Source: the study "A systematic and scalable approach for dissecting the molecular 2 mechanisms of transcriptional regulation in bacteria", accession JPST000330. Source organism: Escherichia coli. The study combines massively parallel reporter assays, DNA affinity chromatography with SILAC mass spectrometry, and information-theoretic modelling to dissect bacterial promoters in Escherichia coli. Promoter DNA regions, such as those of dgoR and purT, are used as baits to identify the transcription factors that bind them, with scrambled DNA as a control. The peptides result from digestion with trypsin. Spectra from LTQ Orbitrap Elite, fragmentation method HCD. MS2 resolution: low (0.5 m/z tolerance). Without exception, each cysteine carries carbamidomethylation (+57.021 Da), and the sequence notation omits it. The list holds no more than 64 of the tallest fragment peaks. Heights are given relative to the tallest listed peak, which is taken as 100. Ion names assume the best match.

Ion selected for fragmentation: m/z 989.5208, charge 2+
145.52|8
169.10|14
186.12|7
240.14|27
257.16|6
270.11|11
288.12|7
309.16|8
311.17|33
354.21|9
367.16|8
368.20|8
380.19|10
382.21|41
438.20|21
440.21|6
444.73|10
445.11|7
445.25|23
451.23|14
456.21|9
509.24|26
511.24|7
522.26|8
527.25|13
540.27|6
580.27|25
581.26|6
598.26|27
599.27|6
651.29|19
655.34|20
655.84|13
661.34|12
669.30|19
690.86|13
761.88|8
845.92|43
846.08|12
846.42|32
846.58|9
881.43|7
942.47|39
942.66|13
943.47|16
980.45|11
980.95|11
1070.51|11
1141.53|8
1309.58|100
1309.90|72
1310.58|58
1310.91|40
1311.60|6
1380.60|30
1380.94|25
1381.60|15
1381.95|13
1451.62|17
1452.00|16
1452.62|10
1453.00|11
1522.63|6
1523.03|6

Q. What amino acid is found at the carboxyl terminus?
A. Lysine, symbol K.

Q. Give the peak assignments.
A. y6 661.34, y9 +PAL 942.47, y10 +Q 1070.51, y11 +A 1141.53, y13 +PA 1309.58, y13++ 655.34, y14 +A 1380.60, y14++ 690.86, y15 +A 1451.62, y16 +A 1523.03, y16++ 761.88, y18++ +PA 845.92, y19++ +A 881.43, b3 +ESA 288.12, b5 +PA 456.21, b6 +A 527.25, b7 +A 598.26, b8 +A 669.30, b3-H2O 270.11, b4-H2O 367.16, b5-H2O 438.20, b6-H2O 509.24, b7-H2O 580.27, b8-H2O 651.29, p-H2O++ 980.45, b7-H2O iso1 581.26, b7 iso1 599.27

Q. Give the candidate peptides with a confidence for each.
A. ESAPAAAAPAAQPALAARSEK - 0.99

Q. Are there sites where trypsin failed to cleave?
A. 1, on the C-terminal side of R18.

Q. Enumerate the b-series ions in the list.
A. b3, b5, b6, b7 and b8.

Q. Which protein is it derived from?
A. Dihydrolipoyllysine-residue succinyltransferase component of 2-oxoglutarate dehydrogenase complex (sucB, P0AFG7), residues 157 to 177.

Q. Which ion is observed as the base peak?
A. m/z 1309.58 = y13; the last 13 residues (PAAQPALAARSEK), charge 1+.